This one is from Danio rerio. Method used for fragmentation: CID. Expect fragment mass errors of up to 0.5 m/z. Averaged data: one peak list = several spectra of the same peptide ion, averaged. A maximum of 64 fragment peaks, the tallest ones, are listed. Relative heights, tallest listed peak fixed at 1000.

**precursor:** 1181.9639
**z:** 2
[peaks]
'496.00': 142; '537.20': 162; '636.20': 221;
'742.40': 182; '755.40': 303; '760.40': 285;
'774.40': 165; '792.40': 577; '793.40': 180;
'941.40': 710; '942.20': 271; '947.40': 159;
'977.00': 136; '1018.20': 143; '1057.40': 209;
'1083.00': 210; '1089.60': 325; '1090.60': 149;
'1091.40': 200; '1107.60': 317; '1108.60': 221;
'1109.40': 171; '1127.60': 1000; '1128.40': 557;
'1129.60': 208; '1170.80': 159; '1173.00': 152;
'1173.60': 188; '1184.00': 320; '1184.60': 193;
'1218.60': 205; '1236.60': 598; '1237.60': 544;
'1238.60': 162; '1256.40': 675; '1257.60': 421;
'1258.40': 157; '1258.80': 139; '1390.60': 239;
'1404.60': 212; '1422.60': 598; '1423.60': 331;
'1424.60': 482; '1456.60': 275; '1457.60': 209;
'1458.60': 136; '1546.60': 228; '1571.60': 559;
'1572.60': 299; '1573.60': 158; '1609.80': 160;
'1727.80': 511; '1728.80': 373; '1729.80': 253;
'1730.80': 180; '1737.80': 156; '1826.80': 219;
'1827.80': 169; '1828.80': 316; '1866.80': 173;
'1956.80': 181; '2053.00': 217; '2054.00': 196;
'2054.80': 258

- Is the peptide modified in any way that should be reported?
  No, there is none to report.

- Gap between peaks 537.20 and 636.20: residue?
  The difference is 99.00, which corresponds to valine (V), residue mass 99.07.

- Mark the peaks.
  537.20,b4
636.20,b5
755.40,y6
774.40,b7-H2O
792.40,b7
793.40,b7 M+1
941.40,y8
1089.60,b10-H2O
1090.60,b10-H2O M+1
1107.60,b10
1108.60,b10 M+1
1127.60,y10
1128.40,y10 M+1
1173.00,precursor-H2O^2
1218.60,b11-H2O
1236.60,b11
1237.60,b11 M+1
1256.40,y11
1257.60,y11 M+1
1404.60,b13-H2O
1422.60,b13
1423.60,b13 M+1
1456.60,y13
1457.60,y13 M+1
1571.60,y14
1572.60,y14 M+1
1727.80,y16
1728.80,y16 M+1
1737.80,b16
1826.80,y17
1827.80,y17 M+1
1866.80,b17
2053.00,b19
2054.00,b19 M+1

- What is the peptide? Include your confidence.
  DYEEVGVDSIEGEGEEEGEEY (prob. 0.99)

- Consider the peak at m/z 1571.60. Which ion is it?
  m/z 1571.60: y14, the last 14 residues (DSIEGEGEEEGEEY), charge 1+.

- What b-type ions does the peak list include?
  b4, b5, b7, b10, b11, b13, b16, b17 and b19.

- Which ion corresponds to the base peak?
  Peak at m/z 1127.60, assigned y10: the last 10 residues (GEGEEEGEEY), charge 1+.

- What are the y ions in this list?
  y6, y8, y10, y11, y13, y14, y16 and y17.